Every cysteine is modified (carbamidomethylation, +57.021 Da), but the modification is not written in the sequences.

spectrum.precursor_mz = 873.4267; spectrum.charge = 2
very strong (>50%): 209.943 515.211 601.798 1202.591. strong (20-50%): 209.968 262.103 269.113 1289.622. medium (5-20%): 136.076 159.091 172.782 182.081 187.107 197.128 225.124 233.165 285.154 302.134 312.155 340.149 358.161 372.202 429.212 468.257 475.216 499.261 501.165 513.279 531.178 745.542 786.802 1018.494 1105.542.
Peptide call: ELDVSPPSNLFNSNGR (0.90)
PTMs: none
Precursor mass error: +0.5 ppm
Share of listed intensity explained: 35%
Bond coverage: 4 of 15
Organism: Dictyostelium discoideum
Order not fixed by the main ion series: E1-D3, P7-R16
Peak labels: 601.798 -> y11^2 | 1202.591 -> y11 | 1289.622 -> y12 | 358.161 -> b3 | 1105.542 -> y10 | 225.124 -> b2-H2O | 340.149 -> b3-H2O | 302.134 -> DVS internal

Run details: Derived from Dictyostelium discoideum. Cells starved 6 h at 50 million cells/mL in phosphate buffer-sorbitol with CaCl2; supernatant cleared by successive centrifugations and 0.22 µm filtration; proteins identified by ESI-LC-MS/MS on a Q Exactive. The sample: material: culture supernatant (secretome); treatment: starvation; time: 6 h; medium: phosphate buffer-sorbitol with 100 µM CaCl2. For digestion, trypsin was used. The mass spectrometer used for acquisition was Q Exactive.